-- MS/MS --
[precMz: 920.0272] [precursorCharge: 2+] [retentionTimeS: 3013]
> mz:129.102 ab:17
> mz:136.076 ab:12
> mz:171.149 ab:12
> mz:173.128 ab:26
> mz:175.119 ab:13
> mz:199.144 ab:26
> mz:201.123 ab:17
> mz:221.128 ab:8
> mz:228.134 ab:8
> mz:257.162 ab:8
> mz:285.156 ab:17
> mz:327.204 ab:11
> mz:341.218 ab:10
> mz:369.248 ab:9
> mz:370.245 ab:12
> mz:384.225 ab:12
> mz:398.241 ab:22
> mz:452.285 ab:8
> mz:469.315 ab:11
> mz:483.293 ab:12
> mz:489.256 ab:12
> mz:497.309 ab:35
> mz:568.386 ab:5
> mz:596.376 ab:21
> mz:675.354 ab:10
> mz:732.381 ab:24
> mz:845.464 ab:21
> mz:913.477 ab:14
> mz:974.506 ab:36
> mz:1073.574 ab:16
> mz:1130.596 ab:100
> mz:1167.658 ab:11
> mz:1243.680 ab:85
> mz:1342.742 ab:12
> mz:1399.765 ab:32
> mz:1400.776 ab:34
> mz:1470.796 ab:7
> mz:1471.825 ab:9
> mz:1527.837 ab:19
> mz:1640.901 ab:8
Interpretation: VVIGAGVIGVELGSVWQR, high
Mods: none; Error: -0.9 ppm; Backbone bonds with an ion: 14 of 17; Taxon: Homo sapiens; Precursor neutral mass: 1838.040 Da; Residues the ladder does not order: S14-V15, W16-Q17
Peak labels:
171.149 → a2
175.119 → y1
199.144 → b2
228.134 → internal-AGV
285.156 → internal-GAGV
327.204 → internal-GVIG
341.218 → internal-VIGA
369.248 → b4
469.315 → a6
489.256 → y3
497.309 → b6
568.386 → a7
596.376 → b7
675.354 → y5
732.381 → y6
845.464 → y7
974.506 → y8
1073.574 → y9
1130.596 → y10
1243.680 → y11
1342.742 → y12
1399.765 → y13
1400.776 → y13 M+1
1470.796 → y14
1527.837 → y15
1640.901 → y16

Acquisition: Species: Homo sapiens. Experimental condition: run type: fraction series; strain: MHCC97H; material: cells; health: hepatocellular carcinoma; method: Q Exactive, data-dependent LC-MS/MS; fraction: fraction 18. Frag. method: HCD.